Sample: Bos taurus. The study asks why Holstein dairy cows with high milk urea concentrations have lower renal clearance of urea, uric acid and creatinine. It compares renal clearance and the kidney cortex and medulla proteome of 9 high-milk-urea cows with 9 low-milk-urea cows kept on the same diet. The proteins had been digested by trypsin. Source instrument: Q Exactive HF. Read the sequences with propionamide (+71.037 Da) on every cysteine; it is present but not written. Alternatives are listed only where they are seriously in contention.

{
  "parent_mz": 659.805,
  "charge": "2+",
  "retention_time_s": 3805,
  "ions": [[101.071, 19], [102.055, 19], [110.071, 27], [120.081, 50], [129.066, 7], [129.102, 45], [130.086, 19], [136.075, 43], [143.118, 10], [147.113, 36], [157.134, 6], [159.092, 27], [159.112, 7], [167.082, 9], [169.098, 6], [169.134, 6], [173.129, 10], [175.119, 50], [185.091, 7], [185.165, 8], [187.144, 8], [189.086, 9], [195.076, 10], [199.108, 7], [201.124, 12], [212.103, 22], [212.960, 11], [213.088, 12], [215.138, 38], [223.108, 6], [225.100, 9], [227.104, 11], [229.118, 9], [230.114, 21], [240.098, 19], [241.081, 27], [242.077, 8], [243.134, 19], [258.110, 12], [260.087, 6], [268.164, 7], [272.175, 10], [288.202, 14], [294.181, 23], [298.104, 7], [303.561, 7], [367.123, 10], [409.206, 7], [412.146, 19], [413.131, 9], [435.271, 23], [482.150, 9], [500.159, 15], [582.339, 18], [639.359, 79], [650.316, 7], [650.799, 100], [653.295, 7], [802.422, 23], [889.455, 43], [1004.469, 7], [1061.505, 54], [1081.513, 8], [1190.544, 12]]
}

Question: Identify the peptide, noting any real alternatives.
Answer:
- QEGN[Deamidated]SYGFFLR (0.99)

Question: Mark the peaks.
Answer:
mz,ion
175.119,y1
288.202,y2
435.271,y3
582.339,y4
639.359,y5
802.422,y6
889.455,y7
1061.505,y9
1190.544,y10
258.110,b2
240.098,b2-H2O
241.081,b2-NH3
298.104,b3-NH3
412.146,b4-H2O
413.131,b4-NH3
500.159,b5-NH3
101.071,a1
230.114,a2
650.799,prec-H2O++
242.077,int. GN[Deamidated]S-H2O
260.087,int. GN[Deamidated]S
102.055,immonium E
120.081,immonium F
136.075,immonium Y

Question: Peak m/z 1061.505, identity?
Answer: m/z 1061.505 is due to y9, that is, the last 9 residues (GNSYGFFLR), charge 1+.

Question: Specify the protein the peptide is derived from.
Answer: Na(+)/H(+) exchange regulatory cofactor NHE-RF3 (PDZK1, Q3T0X8), residues 15 to 25.

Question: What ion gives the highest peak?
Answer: It is prec-H2O++ at m/z 650.799: the whole peptide after loss of water.

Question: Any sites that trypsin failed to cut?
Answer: None present.